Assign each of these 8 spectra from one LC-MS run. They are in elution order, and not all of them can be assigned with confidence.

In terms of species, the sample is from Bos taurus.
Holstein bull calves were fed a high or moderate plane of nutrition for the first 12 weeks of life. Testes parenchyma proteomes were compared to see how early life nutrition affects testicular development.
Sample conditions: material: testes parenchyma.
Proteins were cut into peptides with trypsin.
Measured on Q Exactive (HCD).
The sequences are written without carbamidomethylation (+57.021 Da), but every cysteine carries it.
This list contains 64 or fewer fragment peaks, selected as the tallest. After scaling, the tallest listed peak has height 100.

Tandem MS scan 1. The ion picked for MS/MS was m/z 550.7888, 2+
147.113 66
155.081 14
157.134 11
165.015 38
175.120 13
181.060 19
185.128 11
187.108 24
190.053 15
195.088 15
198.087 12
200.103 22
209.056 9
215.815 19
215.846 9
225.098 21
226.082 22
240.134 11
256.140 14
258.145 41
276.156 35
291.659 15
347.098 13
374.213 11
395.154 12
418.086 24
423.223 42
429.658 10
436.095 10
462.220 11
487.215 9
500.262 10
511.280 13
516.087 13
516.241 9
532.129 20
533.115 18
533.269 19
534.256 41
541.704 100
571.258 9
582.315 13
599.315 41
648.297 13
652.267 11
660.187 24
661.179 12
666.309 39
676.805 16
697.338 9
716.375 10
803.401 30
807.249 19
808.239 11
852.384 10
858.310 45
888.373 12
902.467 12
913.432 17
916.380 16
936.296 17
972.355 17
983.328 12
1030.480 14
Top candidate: TPVSGQAGEVR
Certainty: 0.90
Formula: C45H77N15O17 | Error: +0.8 ppm | Protein: Laminin subunit gamma 3 (LAMC3, F1N0T1) | Precursor neutral mass: 1099.563 Da | Order not fixed by the main ion series: G5-V10
Fragment annotation:
- 175.12: y1
- 500.26: y10++
- 716.38: y7
- 803.40: y8
- 902.47: y9
Likely also present: GAAVGHQGEFDAHQAR [z=3] - b3 200.10, y3 374.21, y5 582.32, y6 697.34

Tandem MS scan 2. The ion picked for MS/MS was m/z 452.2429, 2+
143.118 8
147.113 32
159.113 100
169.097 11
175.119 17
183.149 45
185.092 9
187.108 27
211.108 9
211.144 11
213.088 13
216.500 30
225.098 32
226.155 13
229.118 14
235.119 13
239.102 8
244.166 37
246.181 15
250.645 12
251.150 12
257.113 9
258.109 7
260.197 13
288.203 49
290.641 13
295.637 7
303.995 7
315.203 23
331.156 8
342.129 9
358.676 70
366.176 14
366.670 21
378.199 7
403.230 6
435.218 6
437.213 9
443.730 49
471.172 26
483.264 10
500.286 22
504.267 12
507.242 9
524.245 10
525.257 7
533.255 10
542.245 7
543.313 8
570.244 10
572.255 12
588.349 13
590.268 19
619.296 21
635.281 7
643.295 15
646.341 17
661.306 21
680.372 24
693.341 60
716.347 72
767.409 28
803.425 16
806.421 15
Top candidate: EKEQEIK
Certainty: 0.55
Other possibilities: PISVEGSSK (0.20)
More than one sequence is compatible with the scan.
Precursor neutral mass: 902.471 Da
Fragment annotation for the first candidate:
- 147.11: y1
- 260.20: y2
- 443.73: parent-NH3++
- 646.34: y5

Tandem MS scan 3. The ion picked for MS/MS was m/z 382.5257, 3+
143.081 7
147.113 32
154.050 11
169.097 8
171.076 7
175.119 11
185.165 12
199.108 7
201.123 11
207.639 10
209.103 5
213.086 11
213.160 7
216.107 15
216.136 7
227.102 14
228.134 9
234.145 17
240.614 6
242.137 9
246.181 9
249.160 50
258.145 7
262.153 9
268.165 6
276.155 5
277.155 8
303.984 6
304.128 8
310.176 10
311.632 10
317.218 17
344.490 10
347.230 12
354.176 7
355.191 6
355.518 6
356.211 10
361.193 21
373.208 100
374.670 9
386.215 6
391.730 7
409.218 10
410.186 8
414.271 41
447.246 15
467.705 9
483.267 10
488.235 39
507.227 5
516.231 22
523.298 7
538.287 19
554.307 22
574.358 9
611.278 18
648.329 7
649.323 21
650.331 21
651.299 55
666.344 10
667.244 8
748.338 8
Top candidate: SM[Oxidation]EAHNILSK
Certainty: 0.90
Formula: C47H80N14O17S | Error: +0.5 ppm | Precursor neutral mass: 1144.555 Da | Order not fixed by the main ion series: S1-E3, N6-I7
Fragment annotation:
- 147.11: y1
- 171.08: b2-CH4SO
- 216.14: y2-H2O
- 234.15: y2
- 347.23: y3
- 356.21: y6++
- 361.19: parent-CH4SO+++
- 391.73: y7++
- 447.25: y8-H2O++
- 574.36: y5

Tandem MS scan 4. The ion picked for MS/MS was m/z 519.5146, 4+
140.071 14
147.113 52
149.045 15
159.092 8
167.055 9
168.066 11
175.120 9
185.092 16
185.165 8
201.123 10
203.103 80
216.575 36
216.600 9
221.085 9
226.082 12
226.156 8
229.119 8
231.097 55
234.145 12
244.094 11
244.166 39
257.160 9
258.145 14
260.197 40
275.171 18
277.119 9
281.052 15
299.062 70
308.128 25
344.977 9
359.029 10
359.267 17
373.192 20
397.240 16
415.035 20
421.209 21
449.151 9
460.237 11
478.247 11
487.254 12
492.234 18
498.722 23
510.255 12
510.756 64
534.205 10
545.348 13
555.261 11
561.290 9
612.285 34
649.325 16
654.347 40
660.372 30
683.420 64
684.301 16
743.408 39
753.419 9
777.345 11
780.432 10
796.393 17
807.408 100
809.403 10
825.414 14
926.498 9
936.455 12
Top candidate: IKHDSGDQDINVVSGYISK
Certainty: 0.90
Formula: C89H143N25O32 | Error: -1.8 ppm | Protein: 5'-nucleotidase (NT5E, Q05927) | Precursor neutral mass: 2074.029 Da | Order not fixed by the main ion series: I1-D9, S14-I17
Fragment annotation:
- 147.11: y1
- 234.15: y2
- 498.72: b9++
- 555.26: b10++
- 612.29: b11++
- 654.35: y6
- 753.42: y7
Likely also present: TEM[Oxidation]DWVLK [z=2] - b2 231.10, y2 260.20, y3 359.27, y4 545.35, y5 660.37, y6 807.41, y7 936.46

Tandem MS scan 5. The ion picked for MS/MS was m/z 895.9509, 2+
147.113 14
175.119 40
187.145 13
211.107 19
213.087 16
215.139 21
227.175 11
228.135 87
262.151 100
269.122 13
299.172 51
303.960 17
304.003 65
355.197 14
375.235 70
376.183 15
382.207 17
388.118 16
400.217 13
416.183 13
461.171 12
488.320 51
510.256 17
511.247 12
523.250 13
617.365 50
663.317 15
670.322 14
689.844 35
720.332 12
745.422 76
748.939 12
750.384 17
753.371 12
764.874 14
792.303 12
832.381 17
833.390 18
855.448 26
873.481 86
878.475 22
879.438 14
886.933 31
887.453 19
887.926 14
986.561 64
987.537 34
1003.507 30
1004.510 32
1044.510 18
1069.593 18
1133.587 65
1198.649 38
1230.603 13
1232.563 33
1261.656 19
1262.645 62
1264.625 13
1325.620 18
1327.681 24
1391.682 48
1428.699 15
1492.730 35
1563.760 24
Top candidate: LNATEEM[Oxidation]LQQELLSR
Certainty: 0.99
Formula: C74H127N21O28S | Error: -0.4 ppm | Protein: PPFIA binding protein 1 (PPFIBP1, F1MQQ8) | Precursor neutral mass: 1789.887 Da | Order not fixed by the main ion series: L1-N2
Fragment annotation:
- 175.12: y1
- 211.11: b2-NH3
- 227.18: int(LL)
- 228.14: b2
- 262.15: y2
- 299.17: b3
- 375.24: y3
- 382.21: b4-H2O
- 400.22: b4
- 488.32: y4
- 511.25: b5-H2O
- 617.37: y5
- 745.42: y6
- 873.48: y7
- 986.56: y8
- 1133.59: y9
- 1198.65: y10-CH4SO
- 1262.65: y10
- 1327.68: y11-CH4SO
- 1391.68: y11
- 1492.73: y12
- 1563.76: y13

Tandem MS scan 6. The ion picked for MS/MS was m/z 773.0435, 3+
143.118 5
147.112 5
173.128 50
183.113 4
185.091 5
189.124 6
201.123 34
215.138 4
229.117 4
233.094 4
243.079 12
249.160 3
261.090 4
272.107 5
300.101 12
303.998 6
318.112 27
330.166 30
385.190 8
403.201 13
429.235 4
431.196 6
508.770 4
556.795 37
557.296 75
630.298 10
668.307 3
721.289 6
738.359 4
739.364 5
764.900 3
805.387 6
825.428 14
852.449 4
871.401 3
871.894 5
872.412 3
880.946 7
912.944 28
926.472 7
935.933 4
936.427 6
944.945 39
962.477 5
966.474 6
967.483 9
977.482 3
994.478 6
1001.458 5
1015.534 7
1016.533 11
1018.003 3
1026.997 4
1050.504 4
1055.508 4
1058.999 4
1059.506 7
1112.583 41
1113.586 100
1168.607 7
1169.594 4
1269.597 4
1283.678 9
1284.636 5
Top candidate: TVEVPM[Oxidation]M[Oxidation]TLDLETPYFRDK
Certainty: 0.90
Formula: C102H161N23O34S2 | Error: +3.0 ppm | Protein: Serpin A3-5 (SERPINA3-5, A2I7N1) | Precursor neutral mass: 2316.109 Da | Order not fixed by the main ion series: T1-V2, P5-D10, P14-D18
Fragment annotation:
- 147.11: y1
- 173.13: a2
- 183.11: b2-H2O
- 201.12: b2
- 330.17: b3
- 429.24: b4
- 721.29: int(PM[Oxidation]M[Oxidation]TLD)
- 825.43: y6
- 912.94: y15-CH4SO++
- 926.47: y7
- 935.93: y15-H2O++
- 936.43: y15-NH3++
- 944.95: y15++
- 962.48: y16-CH4SO++
- 994.48: y16++
- 1027.00: y17-CH4SO++
- 1055.51: y8
- 1059.00: y17++
- 1059.51: y17++ iso1
- 1168.61: y9
Likely also present: EMGLPPETEAILDK [z=2] - b2 261.09, b3 318.11, b4 431.20, y9 1015.53, y10 1112.58

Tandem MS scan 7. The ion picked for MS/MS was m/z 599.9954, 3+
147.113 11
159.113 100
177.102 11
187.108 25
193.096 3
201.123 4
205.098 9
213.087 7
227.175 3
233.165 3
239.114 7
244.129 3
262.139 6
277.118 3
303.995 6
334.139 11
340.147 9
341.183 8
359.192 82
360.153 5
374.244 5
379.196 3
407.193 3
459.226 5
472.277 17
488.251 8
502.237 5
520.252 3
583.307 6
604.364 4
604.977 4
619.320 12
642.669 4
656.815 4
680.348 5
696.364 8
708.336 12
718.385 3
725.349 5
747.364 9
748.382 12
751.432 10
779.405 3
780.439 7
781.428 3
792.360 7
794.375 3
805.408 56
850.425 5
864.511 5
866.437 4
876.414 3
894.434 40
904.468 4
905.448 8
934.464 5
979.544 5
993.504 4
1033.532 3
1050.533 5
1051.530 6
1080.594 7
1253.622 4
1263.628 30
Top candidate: HTPPSVVTDLFTDIKK
Certainty: 0.90
Formula: C82H132N20O25 | Error: -1.6 ppm | Protein: Nesprin-2 (SYNE2, F1MF78) | Precursor neutral mass: 1796.964 Da | Order not fixed by the main ion series: H1-T2, P3-S5, T12-K15
Fragment annotation:
- 147.11: y1
- 239.11: b2
- 502.24: b5-H2O
- 520.25: b5
- 604.36: y5
- 619.32: b6
- 718.39: b7
- 751.43: y6
- 780.44: y14++
- 864.51: y7
- 934.46: b9
- 979.54: y8
- 1080.59: y9

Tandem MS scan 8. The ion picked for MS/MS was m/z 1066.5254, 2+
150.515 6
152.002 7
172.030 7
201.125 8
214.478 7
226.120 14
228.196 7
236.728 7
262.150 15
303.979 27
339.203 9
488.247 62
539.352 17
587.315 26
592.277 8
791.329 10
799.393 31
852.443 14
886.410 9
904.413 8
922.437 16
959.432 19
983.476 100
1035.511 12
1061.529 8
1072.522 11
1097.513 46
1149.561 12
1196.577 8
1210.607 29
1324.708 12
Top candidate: AGLSDAFM[Oxidation]ILNPSPDVPESR
Certainty: 0.90
Formula: C92H146N24O32S | Error: +5.0 ppm | Protein: Plexin domain containing 1 (PLXDC1, A0AAF6DMC5) | Precursor neutral mass: 2131.036 Da | Order not fixed by the main ion series: A1-I9, P14-D15, P17-E18, S19-R20
Fragment annotation:
- 201.13: int(LS)
- 262.15: y2
- 488.25: y4
- 587.32: y5
- 791.33: b8-H2O
- 799.39: y7
- 886.41: y8
- 904.41: b9-H2O
- 922.44: b9
- 983.48: y9
- 1035.51: b10
- 1097.51: y10
- 1149.56: b11
- 1210.61: y11